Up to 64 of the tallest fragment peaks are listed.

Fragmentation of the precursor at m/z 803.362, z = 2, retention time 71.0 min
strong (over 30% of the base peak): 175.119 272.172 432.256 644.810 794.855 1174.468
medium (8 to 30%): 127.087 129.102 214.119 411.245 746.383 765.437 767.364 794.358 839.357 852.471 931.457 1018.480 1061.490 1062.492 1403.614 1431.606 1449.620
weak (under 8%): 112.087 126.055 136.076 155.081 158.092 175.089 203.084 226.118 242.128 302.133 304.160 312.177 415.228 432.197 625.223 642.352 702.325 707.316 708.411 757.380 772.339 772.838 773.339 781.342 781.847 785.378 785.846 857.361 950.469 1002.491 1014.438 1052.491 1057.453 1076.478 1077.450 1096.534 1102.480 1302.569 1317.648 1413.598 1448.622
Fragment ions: no ion series assigned
Leading candidate: unknown
Observed mass: 1604.709 Da

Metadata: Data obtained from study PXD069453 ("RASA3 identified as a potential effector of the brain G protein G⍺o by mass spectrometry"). Organism: Mus musculus. Sample conditions: material: whole brain lysate immunoprecipitate; treatment: anti-Gαo IP, GDP; dose: 100 µM nucleotide; extract: gel plug in-gel tryptic digest. Protease: trypsin. Mass spectrometer used: Q Exactive Plus.